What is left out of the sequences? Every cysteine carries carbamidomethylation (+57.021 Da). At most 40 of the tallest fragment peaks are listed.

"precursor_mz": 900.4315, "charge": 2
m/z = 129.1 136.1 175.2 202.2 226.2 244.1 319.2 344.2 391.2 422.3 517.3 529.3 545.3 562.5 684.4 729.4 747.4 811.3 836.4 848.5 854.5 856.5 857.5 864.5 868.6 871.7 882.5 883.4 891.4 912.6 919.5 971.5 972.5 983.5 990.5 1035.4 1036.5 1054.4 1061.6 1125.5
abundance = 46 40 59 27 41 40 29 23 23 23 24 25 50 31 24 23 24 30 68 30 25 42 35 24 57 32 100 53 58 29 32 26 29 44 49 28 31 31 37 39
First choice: DKFGNLAAATSTGGM[+15.9949]TNK 90%
Modified residues: oxidation on M15
Theoretical neutral mass: 1798.8520 Da
Precursor mass error: -2.0 ppm
Intensity explained: 38%
Bond coverage: 8 of 17
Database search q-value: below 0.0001
Observed mass: 1798.848 Da
Order taken from the database: D1-K2, G4-N5, S11-K18
Fragment ions:
811.3 → y8
912.6 → y9
983.5 → y10
1054.4 → y11
1125.5 → y12
244.1 → b2
391.2 → b3
562.5 → b5
129.1 → y1-H2O
344.2 → y3-H2O
226.2 → b2-H2O
545.3 → b5-NH3
729.4 → b7-NH3
971.5 → b10-H2O
972.5 → b10-NH3
891.4 → prec-H2O 2+

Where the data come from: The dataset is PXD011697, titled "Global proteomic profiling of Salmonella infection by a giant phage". The sample: organism: Salmonella enterica serovar Typhimurium; material: cells; medium: M9CA medium with glucose. Enzymatic digestion was performed using trypsin. What were the spectra measured on? Orbitrap Fusion Lumos. Expect fragment mass errors of up to 0.5 m/z.